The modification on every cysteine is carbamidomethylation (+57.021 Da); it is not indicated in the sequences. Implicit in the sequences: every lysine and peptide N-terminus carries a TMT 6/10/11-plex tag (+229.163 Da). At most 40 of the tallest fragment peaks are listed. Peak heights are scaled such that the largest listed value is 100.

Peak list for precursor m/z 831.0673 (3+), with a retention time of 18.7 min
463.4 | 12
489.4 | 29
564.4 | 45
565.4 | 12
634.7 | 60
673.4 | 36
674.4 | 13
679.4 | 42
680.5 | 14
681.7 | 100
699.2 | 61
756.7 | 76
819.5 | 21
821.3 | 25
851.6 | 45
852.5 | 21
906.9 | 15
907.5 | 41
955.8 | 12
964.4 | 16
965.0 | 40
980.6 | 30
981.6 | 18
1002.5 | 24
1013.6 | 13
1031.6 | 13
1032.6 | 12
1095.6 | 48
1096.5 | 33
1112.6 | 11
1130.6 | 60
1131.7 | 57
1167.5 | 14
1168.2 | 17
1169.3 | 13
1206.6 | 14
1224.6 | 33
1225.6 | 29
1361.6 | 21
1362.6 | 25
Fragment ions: {"y2": 463.4, "y3": 564.4, "y4": 679.4, "y6": 851.6, "y7": 980.6, "y8": 1095.6, "y9": 1224.6, "y10": 1361.6, "y10²⁺": 681.7, "b3": 489.4, "b5": 673.4, "b9": 1031.6, "b10": 1130.6, "b11²⁺": 634.7, "b12²⁺": 699.2, "b13²⁺": 756.7, "b14²⁺": 821.3, "b16²⁺": 906.9, "b17²⁺": 964.4, "y9-H2O": 1206.6, "b9-H2O": 1013.6, "y3 M+1": 565.4, "b5 M+1": 674.4, "y4 M+1": 680.5, "y6 M+1": 852.5, "y7 M+1": 981.6, "y8 M+1": 1096.5, "y9 M+1": 1225.6}
First choice: SATPSPSSSVHEDEGDDTSK
Match confidence: 99%
Elemental formula: C96[13C]8H165N25[15N]2O43; Monoisotopic mass: 2490.1764 Da; Precursor mass error: +1.5 ppm; Intensity explained: 76%; Backbone bonds with an ion: 11 of 19; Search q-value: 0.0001; Neutral mass: 2490.180 Da; Residues the ladder does not order: S1-T3, P4-S5, P6-S9, G15-D16, S19-K20

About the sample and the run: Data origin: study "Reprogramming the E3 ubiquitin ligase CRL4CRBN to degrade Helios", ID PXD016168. Biological source: Homo sapiens. Experimental condition: run type: fraction series; strain: Jurkat; material: cells; health: T-cell acute lymphoblastic leukemia cell line; time: 4 hours; tmt channels: vehicle (DMSO) x3, ALV1 1 µM, ALV2 1 µM; fraction: 11. Proteolytic enzyme: trypsin. Instrument: Orbitrap Fusion Lumos, CID. The fragment scans are low resolution (about ±0.5 m/z).